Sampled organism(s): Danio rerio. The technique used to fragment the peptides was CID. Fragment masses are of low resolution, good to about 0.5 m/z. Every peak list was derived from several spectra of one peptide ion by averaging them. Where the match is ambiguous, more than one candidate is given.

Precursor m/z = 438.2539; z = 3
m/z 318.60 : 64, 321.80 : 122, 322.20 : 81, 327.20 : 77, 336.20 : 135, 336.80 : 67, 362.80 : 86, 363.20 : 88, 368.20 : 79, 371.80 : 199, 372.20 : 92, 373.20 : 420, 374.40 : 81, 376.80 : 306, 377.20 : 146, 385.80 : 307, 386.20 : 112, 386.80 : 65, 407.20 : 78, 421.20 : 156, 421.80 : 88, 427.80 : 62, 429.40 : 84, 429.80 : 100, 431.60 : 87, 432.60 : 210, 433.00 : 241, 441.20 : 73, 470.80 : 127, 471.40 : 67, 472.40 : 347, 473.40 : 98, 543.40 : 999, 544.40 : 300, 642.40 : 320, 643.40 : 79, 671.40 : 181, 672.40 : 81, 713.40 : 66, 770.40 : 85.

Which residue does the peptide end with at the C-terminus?
That is lysine (K).

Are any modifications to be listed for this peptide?
None.

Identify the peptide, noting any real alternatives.
* VKVESQVAVPEK 99%

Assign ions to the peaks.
[(321.80, "y6++"), (336.20, "b6++"), (373.20, "y3"), (374.40, "y3 13C"), (376.80, "b7-H2O++ or y7-H2O++"), (385.80, "y7++ or b7++"), (421.20, "b8++"), (429.40, "y8++"), (432.60, "p-H2O+++"), (470.80, "b9++"), (472.40, "y4"), (473.40, "y4 13C"), (642.40, "y6"), (643.40, "y6 13C"), (671.40, "b6"), (672.40, "b6 13C"), (770.40, "y7 or b7")]

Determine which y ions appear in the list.
y3, y4, y6 and y8.

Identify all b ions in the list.
b6, b8 and b9.

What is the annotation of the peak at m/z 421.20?
m/z 421.20 is b8++: the first 8 residues (VKVESQVA), charge 2+.